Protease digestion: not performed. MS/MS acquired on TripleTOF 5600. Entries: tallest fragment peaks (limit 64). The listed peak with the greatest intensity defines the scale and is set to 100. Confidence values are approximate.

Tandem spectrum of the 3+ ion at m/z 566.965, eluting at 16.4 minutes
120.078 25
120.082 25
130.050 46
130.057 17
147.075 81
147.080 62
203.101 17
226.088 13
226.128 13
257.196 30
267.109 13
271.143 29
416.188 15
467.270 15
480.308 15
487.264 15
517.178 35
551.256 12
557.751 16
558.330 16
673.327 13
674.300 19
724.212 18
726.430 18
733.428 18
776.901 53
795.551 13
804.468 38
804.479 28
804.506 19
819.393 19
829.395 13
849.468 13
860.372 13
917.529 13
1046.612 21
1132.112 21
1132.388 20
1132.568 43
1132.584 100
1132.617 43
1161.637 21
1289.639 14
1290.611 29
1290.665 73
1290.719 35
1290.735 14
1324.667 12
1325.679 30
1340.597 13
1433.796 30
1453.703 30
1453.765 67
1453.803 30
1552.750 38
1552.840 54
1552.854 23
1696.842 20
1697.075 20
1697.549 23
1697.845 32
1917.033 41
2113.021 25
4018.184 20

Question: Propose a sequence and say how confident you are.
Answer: KLRTYAAIEDEYVQ
ID confidence: 0.99

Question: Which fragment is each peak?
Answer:
y1 147.075
b6 733.428
b7 804.468
b8 917.529
b9 1046.612
b10 1161.637
b11 1290.665
b12 1453.703
b13 1552.840
b13^2 776.901
y1-17 130.050
y13-18 1552.750

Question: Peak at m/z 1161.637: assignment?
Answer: m/z 1161.637 is assigned as b10, that is, the first 10 residues (KLRTYAAIED), charge 1+.